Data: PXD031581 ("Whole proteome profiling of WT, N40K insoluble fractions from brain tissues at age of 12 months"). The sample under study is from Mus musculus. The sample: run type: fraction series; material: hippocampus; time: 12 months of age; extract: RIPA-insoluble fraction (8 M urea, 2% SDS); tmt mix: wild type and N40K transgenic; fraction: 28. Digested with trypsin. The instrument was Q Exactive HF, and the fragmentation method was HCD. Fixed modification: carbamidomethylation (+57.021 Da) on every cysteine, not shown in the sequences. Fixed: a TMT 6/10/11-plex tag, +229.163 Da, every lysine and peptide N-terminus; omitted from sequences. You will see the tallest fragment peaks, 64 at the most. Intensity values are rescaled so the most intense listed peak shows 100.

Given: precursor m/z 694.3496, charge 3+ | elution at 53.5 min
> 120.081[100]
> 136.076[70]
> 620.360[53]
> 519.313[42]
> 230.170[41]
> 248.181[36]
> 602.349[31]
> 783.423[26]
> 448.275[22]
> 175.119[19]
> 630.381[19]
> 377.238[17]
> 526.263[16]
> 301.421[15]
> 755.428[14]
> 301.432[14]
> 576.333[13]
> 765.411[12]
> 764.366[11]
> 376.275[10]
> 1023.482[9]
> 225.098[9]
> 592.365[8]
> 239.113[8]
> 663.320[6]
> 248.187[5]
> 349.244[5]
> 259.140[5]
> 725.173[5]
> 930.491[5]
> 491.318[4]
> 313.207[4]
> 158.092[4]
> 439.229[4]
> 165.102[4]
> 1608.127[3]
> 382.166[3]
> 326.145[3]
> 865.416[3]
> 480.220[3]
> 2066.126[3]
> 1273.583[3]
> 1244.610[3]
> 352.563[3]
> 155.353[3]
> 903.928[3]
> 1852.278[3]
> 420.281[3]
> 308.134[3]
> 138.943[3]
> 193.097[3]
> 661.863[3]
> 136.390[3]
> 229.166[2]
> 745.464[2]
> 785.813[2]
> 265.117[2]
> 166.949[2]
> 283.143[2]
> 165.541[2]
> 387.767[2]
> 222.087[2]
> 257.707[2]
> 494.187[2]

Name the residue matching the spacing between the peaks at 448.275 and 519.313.
The distance between the peaks is 71.038, which fits the residue mass of alanine (A), 71.037.

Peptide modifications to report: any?
No modifications to list.

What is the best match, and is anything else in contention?
1. FAATYFQGTTTHSYTR (prob. 99%)

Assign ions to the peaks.
  175.119 y1
  439.229 y3
  526.263 y4
  663.320 y5
  764.366 y6
  865.416 y7
  1023.482 y9
  377.238 b1
  448.275 b2
  519.313 b3
  620.360 b4
  783.423 b5
  930.491 b6
  158.092 y1-NH3
  259.140 y2-NH3
  602.349 b4-H2O
  765.411 b5-H2O
  349.244 a1
  420.281 a2
  491.318 a3
  592.365 a4
  755.428 a5
  225.098 internal HS
  239.113 internal TH
  265.117 internal TY
  308.134 internal THS-H2O
  326.145 internal THS
  120.081 imm(F)
  136.076 imm(Y)
  230.170 tag ion

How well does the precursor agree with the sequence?
Theoretical m/z 694.3478; mass error +2.5 ppm.

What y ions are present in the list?
y1, y3, y4, y5, y6, y7 and y9.